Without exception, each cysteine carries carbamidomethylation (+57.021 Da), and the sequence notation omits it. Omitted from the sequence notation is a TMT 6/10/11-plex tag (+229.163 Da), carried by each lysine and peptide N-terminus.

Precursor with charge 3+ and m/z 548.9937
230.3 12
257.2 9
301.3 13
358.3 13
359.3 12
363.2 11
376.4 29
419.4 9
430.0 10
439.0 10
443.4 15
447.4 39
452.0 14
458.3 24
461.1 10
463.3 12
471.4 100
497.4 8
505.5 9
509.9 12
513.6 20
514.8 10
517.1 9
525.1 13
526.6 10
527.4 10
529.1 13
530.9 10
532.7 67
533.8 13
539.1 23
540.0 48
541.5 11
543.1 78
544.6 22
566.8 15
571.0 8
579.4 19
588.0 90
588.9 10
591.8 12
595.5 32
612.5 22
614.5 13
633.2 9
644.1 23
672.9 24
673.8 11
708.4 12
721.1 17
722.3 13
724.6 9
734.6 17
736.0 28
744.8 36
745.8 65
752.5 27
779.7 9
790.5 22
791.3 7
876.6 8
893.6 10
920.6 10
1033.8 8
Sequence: AGLPPSPALPRPSR [secure, 99%]
PTMs: only the fixed ones
Molecular formula: C71[13C]4H126N21[15N]O19
Precursor mass error: -4.9 ppm
Protein match: Synaptopodin (Synpo, Q8CC35)
Position in protein: 849-862
Protein's organism: Mus musculus
Precursor neutral mass: 1643.959 Da
Fragment assignments:
- b1, 301.3
- b2, 358.3
- y8++, 447.4
- b8++, 461.1
- b3, 471.4
- y4-H2O, 497.4
- precursor-H2O+++, 543.1
- y11++, 588.0
- y5, 612.5
- b11++, 644.1
- y13++, 672.9
- y6-NH3, 708.4
- b6-H2O, 734.6
- b13++, 736.0
- b6, 752.5
- y8-NH3, 876.6
- y8, 893.6
- b8, 920.6
- b9, 1033.8

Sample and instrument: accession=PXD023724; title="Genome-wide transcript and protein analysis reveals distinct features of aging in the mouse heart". Sample from Mus musculus. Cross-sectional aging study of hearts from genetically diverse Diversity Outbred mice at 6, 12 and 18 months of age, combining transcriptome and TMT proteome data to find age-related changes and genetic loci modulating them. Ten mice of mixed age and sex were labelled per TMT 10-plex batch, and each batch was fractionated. Protease for the digest: trypsin. Acquired on Orbitrap Fusion with CID. Expect fragment mass errors of up to 0.5 m/z.